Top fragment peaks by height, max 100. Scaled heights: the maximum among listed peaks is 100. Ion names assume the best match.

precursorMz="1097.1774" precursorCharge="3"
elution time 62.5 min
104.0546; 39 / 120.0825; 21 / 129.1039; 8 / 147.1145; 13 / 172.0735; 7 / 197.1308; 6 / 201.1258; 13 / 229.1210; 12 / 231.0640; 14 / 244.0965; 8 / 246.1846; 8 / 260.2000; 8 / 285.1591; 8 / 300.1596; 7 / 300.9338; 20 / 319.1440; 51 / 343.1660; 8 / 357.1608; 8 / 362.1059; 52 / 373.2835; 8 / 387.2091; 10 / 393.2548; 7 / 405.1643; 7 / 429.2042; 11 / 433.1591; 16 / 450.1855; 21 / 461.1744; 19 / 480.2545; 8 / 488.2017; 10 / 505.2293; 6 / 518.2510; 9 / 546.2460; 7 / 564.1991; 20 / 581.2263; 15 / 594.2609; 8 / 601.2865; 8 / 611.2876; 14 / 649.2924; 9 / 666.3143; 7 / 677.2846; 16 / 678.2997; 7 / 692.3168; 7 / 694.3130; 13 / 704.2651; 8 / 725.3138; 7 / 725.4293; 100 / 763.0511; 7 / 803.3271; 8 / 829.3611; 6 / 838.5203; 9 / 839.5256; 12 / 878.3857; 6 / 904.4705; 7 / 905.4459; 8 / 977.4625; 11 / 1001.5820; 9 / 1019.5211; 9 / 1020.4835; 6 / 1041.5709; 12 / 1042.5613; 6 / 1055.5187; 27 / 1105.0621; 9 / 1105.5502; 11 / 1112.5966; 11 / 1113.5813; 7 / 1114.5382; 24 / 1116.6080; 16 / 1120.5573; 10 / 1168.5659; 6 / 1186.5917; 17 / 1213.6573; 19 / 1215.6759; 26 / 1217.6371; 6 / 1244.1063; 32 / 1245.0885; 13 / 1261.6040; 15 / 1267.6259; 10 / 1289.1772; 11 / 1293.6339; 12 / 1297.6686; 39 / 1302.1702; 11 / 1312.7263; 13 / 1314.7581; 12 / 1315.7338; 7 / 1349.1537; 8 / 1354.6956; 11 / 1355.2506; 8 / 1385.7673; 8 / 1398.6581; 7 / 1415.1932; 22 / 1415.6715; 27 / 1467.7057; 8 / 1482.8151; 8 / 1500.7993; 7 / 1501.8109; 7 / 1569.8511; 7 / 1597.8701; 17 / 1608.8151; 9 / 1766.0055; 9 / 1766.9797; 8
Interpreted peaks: {"y1": 147.1145, "y2": 246.1846, "y3": 393.2548, "y3^2": 197.1308, "y9": 1114.5382, "y10": 1261.6040, "y11": 1398.6581, "y13": 1608.8151, "y15^2": 905.4459, "y18^2": 1055.5187, "y19^2": 1105.0621, "y20^2": 1186.5917, "y21^2": 1244.1063, "y22^2": 1293.6339, "y24^2": 1415.1932, "b2": 231.0640, "b3": 362.1059, "b4": 461.1744, "b6": 704.2651, "b7": 803.3271, "y1-H2O": 129.1039, "y23-NH3^2": 1349.1537, "internal-VDQ": 343.1660, "M immonium": 104.0546, "F immonium": 120.0825}
Proposed peptides: {"DDMVDQVDYVSNVSNPLHFPSMYQDFVK": "99%"}
Mass error: +10.9 ppm
Observed mass: 3288.510 Da
Order not shown by the fragments: D5-Q6, S11-V13, S14-N15, P16-L17, P20-D25
Probably co-isolated: GVQM(+15.99)M(+15.99)LDAVVDYLPGPLDVK (2+, m/z 1096.56): b3 285.1591, b6 692.3168, y7 725.4293, b8 878.3857, y9 1001.5820, y10 1116.6080, y11 1215.6759, b13 1467.7057

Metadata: Cells lysed in 8 M urea by bead beating, reduced (DTT), alkylated (chloroacetamide), trypsin digested, desalted; nanoLC C18 50 min gradient on Q Exactive HF-X, DDA, HCD, positive mode, label-free quantification. Conditions of this sample: material: bacterial cells; medium: meat simulation medium; time: exponential growth phase. Protease used: trypsin. Which instrument and fragmentation? Q Exactive HF-X and HCD.